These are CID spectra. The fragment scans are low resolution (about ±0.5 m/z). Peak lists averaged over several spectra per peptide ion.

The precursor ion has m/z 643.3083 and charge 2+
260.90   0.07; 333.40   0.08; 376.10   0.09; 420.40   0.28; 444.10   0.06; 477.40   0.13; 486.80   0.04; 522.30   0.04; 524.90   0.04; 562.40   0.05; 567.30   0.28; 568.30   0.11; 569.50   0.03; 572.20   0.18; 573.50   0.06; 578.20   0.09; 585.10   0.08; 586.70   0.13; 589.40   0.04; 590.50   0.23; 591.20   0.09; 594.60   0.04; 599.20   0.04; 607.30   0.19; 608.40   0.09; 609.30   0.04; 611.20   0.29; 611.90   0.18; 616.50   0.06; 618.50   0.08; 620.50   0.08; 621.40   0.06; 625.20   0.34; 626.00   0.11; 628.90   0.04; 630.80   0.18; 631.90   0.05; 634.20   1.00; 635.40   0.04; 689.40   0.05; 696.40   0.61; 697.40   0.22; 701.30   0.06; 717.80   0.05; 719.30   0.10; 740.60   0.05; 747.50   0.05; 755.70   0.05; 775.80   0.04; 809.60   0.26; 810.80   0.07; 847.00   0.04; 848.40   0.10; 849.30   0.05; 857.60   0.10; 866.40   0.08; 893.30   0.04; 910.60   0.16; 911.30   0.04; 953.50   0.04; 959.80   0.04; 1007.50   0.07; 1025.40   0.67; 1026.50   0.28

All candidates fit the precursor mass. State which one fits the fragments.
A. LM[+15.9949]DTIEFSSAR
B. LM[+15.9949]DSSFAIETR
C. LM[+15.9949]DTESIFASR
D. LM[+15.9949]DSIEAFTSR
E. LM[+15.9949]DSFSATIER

LM[+15.9949]DTIEFSSAR, candidate A. Matched b and y ions: 15 for A, 7 for B, 9 for C, 5 for D and 7 for E.

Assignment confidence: 99%
Peak identities: {"333.40": "y3 +SAR", "420.40": "y4 +S", "567.30": "y5 +F", "696.40": "y6 +E", "809.60": "y7 +I", "910.60": "y8 +T", "1025.40": "y9 +D", "376.10": "b3 +LM[+15.9949]D", "477.40": "b4 +T", "590.50": "b5 +I", "719.30": "b6 +E", "866.40": "b7 +F", "953.50": "b8 +S", "701.30": "b6-H2O", "848.40": "b7-H2O", "562.40": "a5", "634.20": "precursor-H2O^2+", "568.30": "y5 iso1", "697.40": "y6 iso1", "849.30": "b7-H2O iso1", "1026.50": "y9 iso1"}